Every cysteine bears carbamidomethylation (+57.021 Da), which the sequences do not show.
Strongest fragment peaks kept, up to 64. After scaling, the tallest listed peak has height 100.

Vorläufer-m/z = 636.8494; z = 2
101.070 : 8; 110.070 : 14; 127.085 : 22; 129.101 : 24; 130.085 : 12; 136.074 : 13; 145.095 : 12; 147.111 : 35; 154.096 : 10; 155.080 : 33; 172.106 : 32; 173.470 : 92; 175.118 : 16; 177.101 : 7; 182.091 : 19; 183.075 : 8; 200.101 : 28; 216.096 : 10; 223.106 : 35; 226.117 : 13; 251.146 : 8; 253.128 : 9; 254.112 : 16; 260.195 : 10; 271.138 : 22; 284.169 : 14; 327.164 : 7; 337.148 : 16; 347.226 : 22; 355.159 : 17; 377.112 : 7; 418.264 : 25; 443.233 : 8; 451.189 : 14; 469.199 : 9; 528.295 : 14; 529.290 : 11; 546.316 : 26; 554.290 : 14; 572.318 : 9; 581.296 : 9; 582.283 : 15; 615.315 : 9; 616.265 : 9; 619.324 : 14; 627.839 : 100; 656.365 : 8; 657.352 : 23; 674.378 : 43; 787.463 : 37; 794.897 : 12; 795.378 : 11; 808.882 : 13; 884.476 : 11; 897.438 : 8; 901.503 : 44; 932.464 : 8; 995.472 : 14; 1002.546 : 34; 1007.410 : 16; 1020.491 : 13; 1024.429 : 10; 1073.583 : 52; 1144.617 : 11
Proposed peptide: QAATNLQQASLK, 0.99
Calculated monoisotopic mass: 1271.6834 Da
Precursor error: +0.7 ppm
Cleavages seen: 11 of 11
Observed mass: 1271.684 Da
Peak identities: 101.07 a1 | 129.10 y1-H2O | 130.09 y1-NH3 | 147.11 y1 | 172.11 a2 | 182.09 b2-H2O | 183.08 b2-NH3 | 200.10 b2 | 216.10 int. TN | 253.13 b3-H2O | 254.11 b3-NH3 | 260.20 y2 | 271.14 b3 | 347.23 y3 | 355.16 b4-NH3 | 418.26 y4 | 469.20 b5-NH3 | 528.30 y10-H2O^2 | 529.29 y5-NH3 | 546.32 y5 | 581.30 b6-H2O | 582.28 b6-NH3 | 627.84 precursor-H2O^2 | 656.37 y6-H2O | 657.35 y6-NH3 | 674.38 y6 | 787.46 y7 | 884.48 y8-NH3 | 901.50 y8 | 995.47 b10-H2O | 1002.55 y9 | 1073.58 y10 | 1144.62 y11

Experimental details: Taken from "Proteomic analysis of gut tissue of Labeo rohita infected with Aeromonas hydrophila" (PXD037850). Origin (species): Labeo rohita. Conditions of this sample: material: intestine tissue; treatment: vehicle (PBS injection); time: 48 hours post infection. Proteins were subjected to digestion with trypsin. The peptide ions were fragmented by HCD; the mass spectrometer was Orbitrap Fusion.